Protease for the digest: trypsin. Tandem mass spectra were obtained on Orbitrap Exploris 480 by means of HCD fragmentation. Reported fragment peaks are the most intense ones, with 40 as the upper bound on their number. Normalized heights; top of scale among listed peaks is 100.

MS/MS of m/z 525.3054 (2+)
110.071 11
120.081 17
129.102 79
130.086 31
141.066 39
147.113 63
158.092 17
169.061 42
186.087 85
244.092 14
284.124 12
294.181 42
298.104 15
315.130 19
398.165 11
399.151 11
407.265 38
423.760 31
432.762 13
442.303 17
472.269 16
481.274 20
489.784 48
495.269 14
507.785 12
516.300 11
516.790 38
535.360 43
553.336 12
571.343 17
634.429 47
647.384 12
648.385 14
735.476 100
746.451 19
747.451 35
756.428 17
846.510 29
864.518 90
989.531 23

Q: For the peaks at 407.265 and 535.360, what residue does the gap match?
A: It works out to 128.095, which fits lysine (K) (residue mass 128.095).

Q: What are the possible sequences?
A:
#1 ANETVKLFK | high, 99%

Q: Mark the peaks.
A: 147.113 -> y1 +K | 294.181 -> y2 +F | 407.265 -> y3 +L | 535.360 -> y4 +K | 634.429 -> y5 +V | 735.476 -> y6 +T | 864.518 -> y7 +E | 432.762 -> y7++ | 489.784 -> y8++ +N | 186.087 -> b2 +AN | 315.130 -> b3 +E | 756.428 -> b7 | 129.102 -> y1-H2O | 130.086 -> y1-NH3 | 846.510 -> y7-H2O | 423.760 -> y7-H2O++ | 481.274 -> y8-NH3++ | 169.061 -> b2-NH3 | 298.104 -> b3-NH3 | 398.165 -> b4-H2O | 399.151 -> b4-NH3 | 158.092 -> a2 | 516.300 -> parent-H2O++ | 516.790 -> parent-NH3++ | 244.092 -> NE internal | 442.303 -> TVKL internal | 120.081 -> imm F

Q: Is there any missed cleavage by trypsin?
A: The chain stayed uncut after K6, which makes 1.

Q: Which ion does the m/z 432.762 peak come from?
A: You are looking at y7++ at m/z 432.762, which corresponds to the last 7 residues (ETVKLFK), charge 2+.